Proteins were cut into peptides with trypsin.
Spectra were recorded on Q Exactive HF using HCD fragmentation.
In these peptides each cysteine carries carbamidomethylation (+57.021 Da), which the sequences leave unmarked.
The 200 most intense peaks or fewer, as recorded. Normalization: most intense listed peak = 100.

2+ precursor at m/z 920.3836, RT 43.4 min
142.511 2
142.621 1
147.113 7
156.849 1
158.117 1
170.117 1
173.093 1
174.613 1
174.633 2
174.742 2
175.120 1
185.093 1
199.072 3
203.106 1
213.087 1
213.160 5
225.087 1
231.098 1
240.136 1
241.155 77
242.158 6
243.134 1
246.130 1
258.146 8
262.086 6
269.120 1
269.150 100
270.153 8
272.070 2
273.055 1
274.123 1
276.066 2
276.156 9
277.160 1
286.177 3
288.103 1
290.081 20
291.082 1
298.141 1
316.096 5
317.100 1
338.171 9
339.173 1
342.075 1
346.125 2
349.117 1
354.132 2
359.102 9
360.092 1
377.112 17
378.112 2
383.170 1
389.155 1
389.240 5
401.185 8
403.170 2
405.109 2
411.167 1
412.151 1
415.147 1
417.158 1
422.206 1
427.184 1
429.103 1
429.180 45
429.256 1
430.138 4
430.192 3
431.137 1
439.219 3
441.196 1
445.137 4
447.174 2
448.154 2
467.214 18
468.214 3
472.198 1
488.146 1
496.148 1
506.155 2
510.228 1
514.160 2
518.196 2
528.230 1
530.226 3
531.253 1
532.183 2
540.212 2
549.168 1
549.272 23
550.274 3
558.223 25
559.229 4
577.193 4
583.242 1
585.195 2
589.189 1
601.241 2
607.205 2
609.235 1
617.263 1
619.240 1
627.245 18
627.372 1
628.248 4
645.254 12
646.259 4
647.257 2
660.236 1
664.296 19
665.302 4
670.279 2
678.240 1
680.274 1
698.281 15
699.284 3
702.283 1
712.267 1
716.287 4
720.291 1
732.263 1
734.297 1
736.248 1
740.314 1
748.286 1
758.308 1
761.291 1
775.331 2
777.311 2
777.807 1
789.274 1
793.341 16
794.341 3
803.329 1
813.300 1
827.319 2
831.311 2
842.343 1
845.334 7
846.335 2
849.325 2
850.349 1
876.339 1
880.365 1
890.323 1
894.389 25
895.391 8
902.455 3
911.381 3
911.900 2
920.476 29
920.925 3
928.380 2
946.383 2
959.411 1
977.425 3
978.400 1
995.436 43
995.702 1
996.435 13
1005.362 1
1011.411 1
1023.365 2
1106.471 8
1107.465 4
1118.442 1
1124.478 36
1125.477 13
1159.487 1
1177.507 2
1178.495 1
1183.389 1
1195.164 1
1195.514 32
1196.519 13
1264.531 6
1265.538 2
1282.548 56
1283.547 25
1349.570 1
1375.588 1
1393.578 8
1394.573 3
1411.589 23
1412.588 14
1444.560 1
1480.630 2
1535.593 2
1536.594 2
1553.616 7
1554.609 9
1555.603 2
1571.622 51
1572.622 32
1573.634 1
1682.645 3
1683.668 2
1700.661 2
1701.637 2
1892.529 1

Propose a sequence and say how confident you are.
[Delta:H(2)C(2)]-IECESAETTEDCIEK
Probability correct: 85%

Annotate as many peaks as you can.
y1 +K: 147.113
y2 +E: 276.156
y3 +I: 389.240
y4 +C: 549.272
y5 +D: 664.296
y6 +E: 793.341
y7 +T: 894.389
y8 +T: 995.436
y9 +E: 1124.478
y10 +A: 1195.514
y11 +S: 1282.548
y12 +E: 1411.589
y13 +C: 1571.622
y14 +E: 1700.661
b2 +[Delta:H(2)C(2)]-IE: 269.150
b3 +C: 429.180
b4 +E: 558.223
b5 +S: 645.254
b6 +A: 716.287
b7 +E: 845.334
b8 +T: 946.383
y2-H2O: 258.146
y6-H2O: 775.331
y8-H2O: 977.425
y8-NH3: 978.400
y9-H2O: 1106.471
y10-H2O: 1177.507
y10-NH3: 1178.495
y11-H2O: 1264.531
y12-H2O: 1393.578
y13-H2O: 1553.616
y13-H2O++: 777.311
y14-H2O: 1682.645
b3-H2O: 411.167
b4-H2O: 540.212
b5-H2O: 627.245
b6-H2O: 698.281
b7-H2O: 827.319
b8-H2O: 928.380
a2: 241.155
a3: 401.185
a4: 530.226
a5: 617.263
prec-H2O++: 911.381
int ET-H2O: 213.087
int ET: 231.098
int IE: 243.134
int CI-CO: 246.130
int EC-CO: 262.086
int EC-H2O: 272.070
int CI: 274.123
int DC: 276.066
int EC: 290.081
int TED: 346.125
int CES-H2O: 359.102
int CES: 377.112
int EDC: 405.109
int TTED: 447.174
int ECES: 506.155
int EDCI: 518.196
a2 iso1: 242.158
b2 iso1: 270.153
y2 iso1: 277.160
int EC iso1: 291.082
int CES iso1: 378.112
y4 iso1: 550.274
b4 iso1: 559.229
b5-H2O iso1: 628.248
b5 iso1: 646.259
b5 iso2: 647.257
y5 iso1: 665.302
b6-H2O iso1: 699.284
y13-H2O++ iso1: 777.807
y6 iso1: 794.341
b7 iso1: 846.335
y7 iso1: 895.391
y8 iso1: 996.435
y9-H2O iso1: 1107.465
y9 iso1: 1125.477
y10 iso1: 1196.519
y11-H2O iso1: 1265.538
y11 iso1: 1283.547
y12-H2O iso1: 1394.573
y12 iso1: 1412.588
y13-H2O iso1: 1554.609
y13-H2O iso2: 1555.603
y13 iso1: 1572.622
y13 iso2: 1573.634